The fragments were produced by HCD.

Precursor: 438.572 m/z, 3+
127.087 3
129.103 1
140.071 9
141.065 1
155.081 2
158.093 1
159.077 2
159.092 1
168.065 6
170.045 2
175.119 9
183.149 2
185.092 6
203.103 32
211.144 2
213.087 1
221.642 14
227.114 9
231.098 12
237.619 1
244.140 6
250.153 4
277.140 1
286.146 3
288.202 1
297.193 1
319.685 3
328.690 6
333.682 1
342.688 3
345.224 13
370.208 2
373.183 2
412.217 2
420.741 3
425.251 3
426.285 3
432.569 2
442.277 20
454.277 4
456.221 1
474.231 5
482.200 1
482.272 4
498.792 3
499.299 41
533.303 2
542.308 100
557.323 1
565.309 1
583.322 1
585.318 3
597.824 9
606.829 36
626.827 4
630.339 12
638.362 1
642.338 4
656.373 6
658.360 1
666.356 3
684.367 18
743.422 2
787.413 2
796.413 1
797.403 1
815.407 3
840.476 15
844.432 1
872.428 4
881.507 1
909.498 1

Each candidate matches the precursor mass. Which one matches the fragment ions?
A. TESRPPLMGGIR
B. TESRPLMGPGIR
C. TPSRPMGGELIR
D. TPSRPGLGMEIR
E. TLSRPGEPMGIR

B: TESRPLMGPGIR. Matches among the b and y ions: 13 for A, 22 for B, 3 for C, 3 for D and 4 for E.

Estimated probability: 0.99
Peak assignments: 127.09 -> internal-GP-CO, 155.08 -> internal-GP, 158.09 -> y1-NH3, 175.12 -> y1, 183.15 -> internal-PL-CO, 203.10 -> a2, 211.14 -> internal-PL, 213.09 -> b2-H2O, 221.64 -> y4^2, 231.10 -> b2, 237.62 -> b4^2, 244.14 -> internal-SR, 250.15 -> y5^2, 277.14 -> b5-H2O^2, 286.15 -> b5^2, 288.20 -> y2, 333.68 -> b6-H2O^2, 342.69 -> b6^2, 345.22 -> y3, 373.18 -> internal-ESR, 420.74 -> y8^2, 425.25 -> y4-NH3, 432.57 -> parent-H2O^3, 442.28 -> y4, 454.28 -> internal-SRPL, 456.22 -> b4-H2O, 474.23 -> b4, 482.27 -> y5-NH3, 498.79 -> y9^2, 499.30 -> y5, 533.30 -> y10-H2O^2, 542.31 -> y10^2, 597.82 -> y11-H2O^2, 606.83 -> y11^2, 630.34 -> y6, 656.37 -> a6, 666.36 -> b6-H2O, 684.37 -> b6, 743.42 -> y7, 787.41 -> a7, 797.40 -> b7-H2O, 815.41 -> b7, 840.48 -> y8, 844.43 -> a8, 872.43 -> b8